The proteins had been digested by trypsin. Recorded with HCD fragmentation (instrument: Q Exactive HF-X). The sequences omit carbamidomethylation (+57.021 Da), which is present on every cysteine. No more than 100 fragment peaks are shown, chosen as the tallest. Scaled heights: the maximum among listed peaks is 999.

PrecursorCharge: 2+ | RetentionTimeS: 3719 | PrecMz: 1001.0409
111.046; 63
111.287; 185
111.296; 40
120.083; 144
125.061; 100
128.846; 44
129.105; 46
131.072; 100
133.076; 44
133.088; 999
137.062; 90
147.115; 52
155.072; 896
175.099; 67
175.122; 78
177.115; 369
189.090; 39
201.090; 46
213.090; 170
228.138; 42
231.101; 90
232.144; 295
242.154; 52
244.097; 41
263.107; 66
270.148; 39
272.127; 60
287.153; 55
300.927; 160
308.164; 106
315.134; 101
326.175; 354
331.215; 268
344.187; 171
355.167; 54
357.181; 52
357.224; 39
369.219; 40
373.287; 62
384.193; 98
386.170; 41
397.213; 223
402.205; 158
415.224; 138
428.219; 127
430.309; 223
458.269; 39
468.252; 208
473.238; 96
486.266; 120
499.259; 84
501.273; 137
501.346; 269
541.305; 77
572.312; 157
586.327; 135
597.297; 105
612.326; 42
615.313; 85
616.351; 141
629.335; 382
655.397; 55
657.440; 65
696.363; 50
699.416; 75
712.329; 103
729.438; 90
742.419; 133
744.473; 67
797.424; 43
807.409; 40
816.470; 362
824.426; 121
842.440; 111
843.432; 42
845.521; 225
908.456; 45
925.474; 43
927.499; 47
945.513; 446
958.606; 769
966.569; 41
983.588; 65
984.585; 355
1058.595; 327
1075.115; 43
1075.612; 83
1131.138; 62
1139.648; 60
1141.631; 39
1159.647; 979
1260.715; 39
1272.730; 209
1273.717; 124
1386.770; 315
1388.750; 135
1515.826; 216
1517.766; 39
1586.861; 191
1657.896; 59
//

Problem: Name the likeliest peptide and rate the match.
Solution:
* ETLAAENITLESLDAVVGR	near certain

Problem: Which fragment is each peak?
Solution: 175.122: y1; 213.090: b2-H2O; 231.101: b2; 232.144: y2; 272.127: internal-AAE; 315.134: internal-AEN; 326.175: b3-H2O; 331.215: y3; 344.187: b3; 357.181: internal-ENI; 386.170: internal-AAEN; 397.213: b4-H2O; 415.224: b4; 428.219: internal-AENI; 458.269: a5; 468.252: b5-H2O; 486.266: b5; 597.297: b6-H2O; 615.313: b6; 616.351: y6; 712.329: b7-NH3; 729.438: y7; 816.470: y8; 824.426: b8-H2O; 842.440: b8; 925.474: b9-H2O; 927.499: y9-H2O; 945.513: y9; 1058.595: y10; 1141.631: y11-H2O; 1159.647: y11; 1272.730: y12; 1386.770: y13; 1515.826: y14; 1586.861: y15; 1657.896: y16